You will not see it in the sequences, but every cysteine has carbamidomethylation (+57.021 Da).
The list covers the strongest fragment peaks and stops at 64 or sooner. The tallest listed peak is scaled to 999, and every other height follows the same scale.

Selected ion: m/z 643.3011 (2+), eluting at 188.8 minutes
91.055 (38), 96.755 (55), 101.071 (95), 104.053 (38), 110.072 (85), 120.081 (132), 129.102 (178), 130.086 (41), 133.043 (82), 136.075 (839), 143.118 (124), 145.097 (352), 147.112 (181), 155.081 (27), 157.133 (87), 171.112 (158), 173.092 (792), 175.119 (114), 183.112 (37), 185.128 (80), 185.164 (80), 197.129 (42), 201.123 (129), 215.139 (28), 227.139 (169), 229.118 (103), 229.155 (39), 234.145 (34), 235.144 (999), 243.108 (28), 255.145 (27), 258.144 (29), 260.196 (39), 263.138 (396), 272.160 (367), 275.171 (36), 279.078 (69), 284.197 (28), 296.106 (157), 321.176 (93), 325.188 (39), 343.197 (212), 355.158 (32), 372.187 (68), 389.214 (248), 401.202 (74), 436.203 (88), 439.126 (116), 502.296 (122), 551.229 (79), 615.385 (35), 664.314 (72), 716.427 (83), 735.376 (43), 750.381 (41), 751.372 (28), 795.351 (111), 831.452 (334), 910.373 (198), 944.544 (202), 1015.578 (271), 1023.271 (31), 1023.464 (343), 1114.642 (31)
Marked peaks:
- 147.112: y1 +K
- 234.145: y2 +S
- 321.176: y3 +S
- 436.203: y4 +D
- 551.229: y5 +D
- 664.314: y6 +I
- 795.351: y7 +M
- 910.373: y8 +D
- 1023.464: y9 +I
- 263.138: b2 +YV
- 735.376: b6
- 129.102: y1-H2O
- 130.086: y1-NH3
- 235.144: a2
- 104.053: Imm-M
- 136.075: Imm-Y
Proposed peptide: YVIDMIDDSSK, near certain
PTMs: none | Theoretical neutral mass: 1284.5908 Da | Matched intensity: 40% | Bonds covered: 9 of 10 | From protein: Choline/carnitine acyltransferase domain-containing protein (TRIADDRAFT_50581, B3S2C0)

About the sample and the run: The origin of the sample is Trichoplax sp. H2. Recorded for this sample: material: whole animals. The proteins were cleaved with trypsin. Setup: Q Exactive, HCD.